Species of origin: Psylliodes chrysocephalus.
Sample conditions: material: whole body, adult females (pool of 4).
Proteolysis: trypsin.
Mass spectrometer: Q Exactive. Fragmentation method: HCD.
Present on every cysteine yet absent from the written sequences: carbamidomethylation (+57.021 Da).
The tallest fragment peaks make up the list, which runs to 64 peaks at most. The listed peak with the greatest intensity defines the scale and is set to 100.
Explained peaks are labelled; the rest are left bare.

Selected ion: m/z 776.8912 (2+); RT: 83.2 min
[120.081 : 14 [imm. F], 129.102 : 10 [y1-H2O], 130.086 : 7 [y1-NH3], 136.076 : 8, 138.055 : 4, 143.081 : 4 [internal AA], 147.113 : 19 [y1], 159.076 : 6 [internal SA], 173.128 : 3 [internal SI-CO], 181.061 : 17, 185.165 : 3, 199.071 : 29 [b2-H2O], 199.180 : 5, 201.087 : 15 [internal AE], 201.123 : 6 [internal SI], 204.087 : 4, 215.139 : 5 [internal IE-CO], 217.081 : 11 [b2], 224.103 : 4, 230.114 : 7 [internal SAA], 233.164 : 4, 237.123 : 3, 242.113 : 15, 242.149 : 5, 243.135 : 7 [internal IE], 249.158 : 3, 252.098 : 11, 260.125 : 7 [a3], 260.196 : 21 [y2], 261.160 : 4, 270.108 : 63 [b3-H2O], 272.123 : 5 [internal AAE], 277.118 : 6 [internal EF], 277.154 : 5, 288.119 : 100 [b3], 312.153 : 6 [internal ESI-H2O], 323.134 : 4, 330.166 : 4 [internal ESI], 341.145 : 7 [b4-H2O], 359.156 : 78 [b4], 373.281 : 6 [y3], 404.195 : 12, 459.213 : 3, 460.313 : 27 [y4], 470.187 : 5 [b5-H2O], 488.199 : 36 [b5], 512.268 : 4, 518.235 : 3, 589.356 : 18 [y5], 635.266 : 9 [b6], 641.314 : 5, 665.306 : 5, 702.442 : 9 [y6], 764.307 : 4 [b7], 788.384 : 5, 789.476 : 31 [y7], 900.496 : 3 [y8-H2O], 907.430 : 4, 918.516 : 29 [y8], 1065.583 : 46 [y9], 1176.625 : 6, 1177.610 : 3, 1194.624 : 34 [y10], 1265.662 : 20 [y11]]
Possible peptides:
* (+42.01)-SSAAEFESIESILK | 0.99
Mods: acetylation on the N-terminus; Calculated mass: 1551.7668 Da; Intensity explained: 83%; Bond coverage: 12 of 13; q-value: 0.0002; Protein match: Beta-ureidopropionase (PSYICH_LOCUS9571, A0A9P0GEC2); Residues: 2-15; Organism: Psylliodes chrysocephalus; Order taken from the database: S1-S2